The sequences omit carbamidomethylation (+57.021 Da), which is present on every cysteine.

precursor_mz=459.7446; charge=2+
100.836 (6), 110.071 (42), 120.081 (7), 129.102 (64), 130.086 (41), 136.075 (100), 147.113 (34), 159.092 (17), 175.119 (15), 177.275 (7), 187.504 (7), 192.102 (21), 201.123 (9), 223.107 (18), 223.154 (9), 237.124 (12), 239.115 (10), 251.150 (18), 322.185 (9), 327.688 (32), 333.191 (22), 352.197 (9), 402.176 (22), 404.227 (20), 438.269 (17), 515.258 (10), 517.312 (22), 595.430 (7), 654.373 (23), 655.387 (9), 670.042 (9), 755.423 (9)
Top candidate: YTHLAWK
Probability: 0.99
Theoretical neutral mass: 917.4759 Da; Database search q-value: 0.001; Precursor neutral mass: 917.475 Da; Stretches of unproven order: none
Assignments:
110.071  H immonium
129.102  y1-H2O
130.086  y1-NH3
136.075  Y immonium
147.113  y1
159.092  W immonium
223.154  internal HL-CO
237.124  a2
239.115  internal TH
251.150  internal HL
322.185  internal HLA
327.688  y5++
333.191  y2
352.197  internal THL
402.176  b3
404.227  y3
515.258  b4
517.312  y4
654.373  y5
755.423  y6

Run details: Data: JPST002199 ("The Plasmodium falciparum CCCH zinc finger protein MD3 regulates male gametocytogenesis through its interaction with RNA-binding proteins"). The digesting enzyme was trypsin. For these spectra the fragmentation method was HCD.